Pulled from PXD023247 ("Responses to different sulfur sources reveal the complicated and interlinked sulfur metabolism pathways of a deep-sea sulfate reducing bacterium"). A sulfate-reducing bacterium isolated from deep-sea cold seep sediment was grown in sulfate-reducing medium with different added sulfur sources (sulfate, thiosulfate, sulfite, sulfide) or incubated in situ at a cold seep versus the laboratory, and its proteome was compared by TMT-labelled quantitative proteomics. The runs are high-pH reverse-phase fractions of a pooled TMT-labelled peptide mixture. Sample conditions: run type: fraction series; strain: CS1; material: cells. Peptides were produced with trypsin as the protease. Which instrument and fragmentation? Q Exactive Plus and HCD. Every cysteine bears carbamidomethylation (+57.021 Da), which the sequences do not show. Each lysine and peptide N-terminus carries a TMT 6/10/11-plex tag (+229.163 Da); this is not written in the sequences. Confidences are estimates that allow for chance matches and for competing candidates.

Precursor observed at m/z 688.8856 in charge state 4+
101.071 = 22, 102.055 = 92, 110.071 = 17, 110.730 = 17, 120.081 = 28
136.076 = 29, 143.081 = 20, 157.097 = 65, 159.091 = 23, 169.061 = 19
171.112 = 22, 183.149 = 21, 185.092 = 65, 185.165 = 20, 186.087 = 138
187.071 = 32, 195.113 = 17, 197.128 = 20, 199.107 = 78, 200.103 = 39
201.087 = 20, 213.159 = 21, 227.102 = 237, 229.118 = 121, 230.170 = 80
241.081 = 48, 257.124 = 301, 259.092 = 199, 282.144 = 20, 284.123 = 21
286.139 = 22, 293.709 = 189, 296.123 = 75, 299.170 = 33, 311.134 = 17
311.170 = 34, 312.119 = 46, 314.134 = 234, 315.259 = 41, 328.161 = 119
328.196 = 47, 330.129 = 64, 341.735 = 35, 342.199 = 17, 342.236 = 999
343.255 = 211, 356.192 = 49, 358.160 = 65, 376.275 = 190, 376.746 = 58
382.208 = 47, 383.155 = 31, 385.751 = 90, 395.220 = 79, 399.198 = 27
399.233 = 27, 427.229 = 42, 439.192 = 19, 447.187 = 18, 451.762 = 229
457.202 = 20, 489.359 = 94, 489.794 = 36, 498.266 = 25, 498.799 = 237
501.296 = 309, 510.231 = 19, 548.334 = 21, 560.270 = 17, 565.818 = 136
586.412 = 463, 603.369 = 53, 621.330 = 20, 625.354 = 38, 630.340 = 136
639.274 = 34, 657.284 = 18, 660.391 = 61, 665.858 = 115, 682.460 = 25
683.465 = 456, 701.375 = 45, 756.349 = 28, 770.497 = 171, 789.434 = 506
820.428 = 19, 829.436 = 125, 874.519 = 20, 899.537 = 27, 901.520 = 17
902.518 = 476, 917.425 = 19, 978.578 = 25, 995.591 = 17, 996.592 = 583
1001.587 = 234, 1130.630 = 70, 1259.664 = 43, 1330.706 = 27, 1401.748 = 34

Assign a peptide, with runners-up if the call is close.
IPYGELVEEAAGQAVPESPPLK
ID confidence: 0.99

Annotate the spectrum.
immonium Q at 101.071 | immonium E at 102.055 | immonium Y at 136.076 | int. AA at 143.081 | int. SP-CO at 157.097 | int. GE-H2O at 169.061 | int. AV at 171.112 | int. SP at 185.092 | int. LV-CO at 185.165 | int. GQ at 186.087 | int. GE at 187.071 | int. PP at 195.113 | int. VP at 197.128 | int. PE-CO at 199.107 | int. QA at 200.103 | int. EA at 201.087 | int. LV at 213.159 | int. PE at 227.102 | int. VE at 229.118 | whole tag at 230.170 | int. EE-H2O at 241.081 | int. AGQ at 257.124 | int. EE at 259.092 | int. SPP at 282.144 | y3(2+) at 293.709 | int. PES-H2O at 296.123 | int. QAV at 299.170 | int. EEA-H2O at 312.119 | int. PES at 314.134 | a1 at 315.259 | int. AAGQ at 328.161 | int. EEA at 330.129 | int. ELV at 342.199 | y4(2+) at 342.236 | b1 at 343.255 | int. GQAV at 356.192 | int. VEE at 358.160 | y1 at 376.275 | y5-H2O(2+) at 376.746 | y5(2+) at 385.751 | int. PYGE at 447.187 | y2 at 489.359 | y7-H2O(2+) at 489.794 | y7(2+) at 498.799 | y8(2+) at 548.334 | int. PYGEL at 560.270 | y3 at 586.412 | b3 at 603.369 | b4 at 660.391 | y4 at 683.465 | y5 at 770.497 | b5 at 789.434 | a6 at 874.519 | y6 at 899.537 | b6 at 902.518 | y7-H2O at 978.578 | y7 at 996.592 | b7 at 1001.587 | b8 at 1130.630 | b9 at 1259.664 | b10 at 1330.706 | b11 at 1401.748